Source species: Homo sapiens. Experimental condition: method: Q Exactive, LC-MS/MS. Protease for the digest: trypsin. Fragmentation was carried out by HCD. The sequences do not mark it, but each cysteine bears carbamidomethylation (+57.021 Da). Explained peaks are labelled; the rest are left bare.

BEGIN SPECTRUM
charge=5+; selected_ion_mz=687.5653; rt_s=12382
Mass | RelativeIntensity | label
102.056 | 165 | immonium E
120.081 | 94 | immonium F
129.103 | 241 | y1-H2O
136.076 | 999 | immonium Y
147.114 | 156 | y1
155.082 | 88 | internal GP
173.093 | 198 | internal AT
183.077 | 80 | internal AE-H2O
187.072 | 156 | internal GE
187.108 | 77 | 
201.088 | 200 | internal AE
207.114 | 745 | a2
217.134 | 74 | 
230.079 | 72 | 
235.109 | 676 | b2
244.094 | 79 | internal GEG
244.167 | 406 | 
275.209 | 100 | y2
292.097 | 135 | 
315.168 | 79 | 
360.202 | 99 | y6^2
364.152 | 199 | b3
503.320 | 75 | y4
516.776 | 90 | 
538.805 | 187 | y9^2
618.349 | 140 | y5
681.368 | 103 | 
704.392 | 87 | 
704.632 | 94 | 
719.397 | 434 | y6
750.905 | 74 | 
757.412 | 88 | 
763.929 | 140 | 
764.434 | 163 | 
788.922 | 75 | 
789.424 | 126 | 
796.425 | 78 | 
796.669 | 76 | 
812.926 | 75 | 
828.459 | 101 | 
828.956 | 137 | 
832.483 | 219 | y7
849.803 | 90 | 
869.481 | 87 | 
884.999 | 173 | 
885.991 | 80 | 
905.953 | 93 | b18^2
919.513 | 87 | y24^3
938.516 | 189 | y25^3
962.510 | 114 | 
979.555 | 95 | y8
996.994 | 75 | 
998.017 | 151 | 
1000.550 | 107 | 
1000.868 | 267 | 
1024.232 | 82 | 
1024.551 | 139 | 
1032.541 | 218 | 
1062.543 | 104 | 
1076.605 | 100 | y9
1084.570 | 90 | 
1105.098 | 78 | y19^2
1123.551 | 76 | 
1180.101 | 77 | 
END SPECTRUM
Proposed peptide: YAEAGEGPISHLATTALQRYDLPFITDEVKK
Confidence: 99%
Modified residues: none
Calculated mass: 3432.7565 Da
Mass error: +9.8 ppm
Explained intensity: 58%
Precursor neutral mass: 3432.790 Da
Stretches of unproven order: Y1-A2, A4-E6, P8-L12, A13-Q18, R19-L22, E28-V29